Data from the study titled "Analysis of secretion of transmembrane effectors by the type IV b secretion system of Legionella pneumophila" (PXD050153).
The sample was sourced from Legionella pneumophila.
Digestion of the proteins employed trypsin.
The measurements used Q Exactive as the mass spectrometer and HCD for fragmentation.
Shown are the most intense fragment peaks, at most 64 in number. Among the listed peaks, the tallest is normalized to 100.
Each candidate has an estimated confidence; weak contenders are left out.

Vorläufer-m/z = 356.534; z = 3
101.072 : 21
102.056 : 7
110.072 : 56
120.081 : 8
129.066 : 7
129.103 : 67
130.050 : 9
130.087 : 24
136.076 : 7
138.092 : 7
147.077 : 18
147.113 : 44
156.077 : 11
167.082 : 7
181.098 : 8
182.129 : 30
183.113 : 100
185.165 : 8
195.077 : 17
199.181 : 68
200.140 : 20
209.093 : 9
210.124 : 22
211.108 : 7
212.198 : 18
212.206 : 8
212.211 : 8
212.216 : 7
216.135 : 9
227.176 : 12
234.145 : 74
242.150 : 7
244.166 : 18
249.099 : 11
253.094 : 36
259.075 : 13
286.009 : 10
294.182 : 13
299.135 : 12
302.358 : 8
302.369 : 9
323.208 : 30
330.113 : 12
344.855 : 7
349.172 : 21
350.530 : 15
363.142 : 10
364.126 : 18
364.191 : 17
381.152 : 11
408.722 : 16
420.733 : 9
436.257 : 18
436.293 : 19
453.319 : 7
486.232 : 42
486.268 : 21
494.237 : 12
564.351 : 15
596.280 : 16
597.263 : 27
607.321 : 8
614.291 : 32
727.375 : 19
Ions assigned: 101.07 a1, 110.07 imm H, 129.10 y1-H2O, 130.09 y1-NH3, 147.11 y1, 199.18 int(LI-CO), 200.14 a2, 210.12 b2-H2O, 211.11 b2-NH3, 216.14 y2-H2O, 227.18 int(LI), 234.15 y2, 242.15 int(IQ), 253.09 int(HD), 299.14 y5-NH3++, 323.21 b3-H2O, 349.17 y3, 350.53 parent-H2O+++, 364.19 y6++, 381.15 int(QHD), 408.72 b7-H2O++, 420.73 y7++, 436.29 b4-H2O, 486.23 y4, 494.24 int(IQHD), 564.35 b5-H2O, 596.28 y5-H2O, 597.26 y5-NH3, 614.29 y5, 727.38 y6
Proposed sequence: QVLIQHDSK (99%)
Mods: none
Calculated mass: 1066.5771 Da
Explained intensity: 62%
Backbone bonds with an ion: 7 of 8
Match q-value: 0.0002